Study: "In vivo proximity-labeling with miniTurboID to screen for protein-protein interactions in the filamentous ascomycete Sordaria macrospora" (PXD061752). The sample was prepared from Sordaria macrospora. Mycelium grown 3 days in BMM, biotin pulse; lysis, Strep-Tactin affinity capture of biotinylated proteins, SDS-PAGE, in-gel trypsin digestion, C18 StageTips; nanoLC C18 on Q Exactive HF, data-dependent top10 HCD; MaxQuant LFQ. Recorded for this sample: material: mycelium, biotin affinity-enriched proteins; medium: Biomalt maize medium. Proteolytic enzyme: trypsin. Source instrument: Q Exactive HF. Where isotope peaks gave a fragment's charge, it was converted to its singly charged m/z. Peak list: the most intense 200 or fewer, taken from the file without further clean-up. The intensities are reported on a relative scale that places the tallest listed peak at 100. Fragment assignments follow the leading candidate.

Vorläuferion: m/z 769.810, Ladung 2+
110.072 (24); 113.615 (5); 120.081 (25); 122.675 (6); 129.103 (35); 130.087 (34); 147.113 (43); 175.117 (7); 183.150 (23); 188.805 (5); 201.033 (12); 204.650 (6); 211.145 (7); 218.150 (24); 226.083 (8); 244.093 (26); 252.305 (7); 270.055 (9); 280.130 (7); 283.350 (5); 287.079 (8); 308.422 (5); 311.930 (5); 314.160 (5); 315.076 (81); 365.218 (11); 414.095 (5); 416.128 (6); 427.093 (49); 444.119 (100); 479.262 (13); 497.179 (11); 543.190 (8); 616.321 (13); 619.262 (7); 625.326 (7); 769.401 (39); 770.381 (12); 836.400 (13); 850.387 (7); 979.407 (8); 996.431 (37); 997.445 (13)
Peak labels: 147.113 is y1 | 218.150 is y2 | 365.218 is y3 | 479.262 is y4 | 616.321 is y5 | 836.400 is y7 | 996.431 is y8 | 201.033 is b2 | 315.076 is b3 | 444.119 is b4 | 543.190 is b5 | 129.103 is y1-H2O | 130.087 is y1-NH3 | 979.407 is y8-NH3 | 427.093 is b4-NH3 | 287.079 is a3 | 226.083 is internal NE-H2O | 244.093 is internal NE | 110.072 is immonium H | 120.081 is immonium F
Matches:
  C[Pyro-carbamidomethyl]GNEVC[Carbamidomethyl]GYHNFAK - favoured, 75%
Precursor neutral mass: 1537.605 Da